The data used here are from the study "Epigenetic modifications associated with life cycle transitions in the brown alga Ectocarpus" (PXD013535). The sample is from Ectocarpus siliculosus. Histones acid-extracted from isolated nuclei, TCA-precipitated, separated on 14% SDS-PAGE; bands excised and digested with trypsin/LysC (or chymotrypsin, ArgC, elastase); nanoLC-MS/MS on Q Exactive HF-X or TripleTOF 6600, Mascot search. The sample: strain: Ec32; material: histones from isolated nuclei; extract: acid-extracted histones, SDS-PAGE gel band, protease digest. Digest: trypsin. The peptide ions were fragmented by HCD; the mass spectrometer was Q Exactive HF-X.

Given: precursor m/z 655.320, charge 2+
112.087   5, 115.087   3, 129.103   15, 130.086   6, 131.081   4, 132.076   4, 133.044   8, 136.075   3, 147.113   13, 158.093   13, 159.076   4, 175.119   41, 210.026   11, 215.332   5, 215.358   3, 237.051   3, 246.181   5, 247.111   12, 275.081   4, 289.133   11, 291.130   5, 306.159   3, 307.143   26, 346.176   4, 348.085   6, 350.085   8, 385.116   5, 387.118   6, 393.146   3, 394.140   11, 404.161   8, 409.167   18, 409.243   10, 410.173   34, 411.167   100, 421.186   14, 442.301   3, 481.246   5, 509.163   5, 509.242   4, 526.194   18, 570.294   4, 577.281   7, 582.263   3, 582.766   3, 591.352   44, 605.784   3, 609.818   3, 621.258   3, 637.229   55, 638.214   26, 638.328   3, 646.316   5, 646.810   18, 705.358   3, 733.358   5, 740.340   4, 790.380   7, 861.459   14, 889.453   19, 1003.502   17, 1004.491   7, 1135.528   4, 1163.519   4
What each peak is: 147.113 y1; 307.143 y2; 421.186 y3; 577.281 y5; 740.340 y6; 605.784 y10(2+); 570.294 b5; 733.358 b6; 790.380 b7; 889.453 b8; 1003.502 b9; 1163.519 b10; 582.263 b10(2+); 130.086 y1-NH3; 289.133 y2-H2O; 404.161 y3-NH3; 1135.528 y9-H2O; 129.103 a2; 861.459 a8; 646.316 p-H2O(2+); 646.810 p-NH3(2+); 112.087 imm. R-NH3; 133.044 imm. C(cam); 136.075 imm. Y; 582.766 b10(2+) 13C
Leading candidate: VGREQYGVNC[Carbamidomethyl]K
P(correct): 99%
Share of listed intensity explained: 31%; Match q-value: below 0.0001; Source protein: NosD copper-binding protein (Esi_0395_0016, D7G073); Protein positions: 327-337; Protein's organism: Ectocarpus siliculosus; Order not fixed by the main ion series: G2-Q5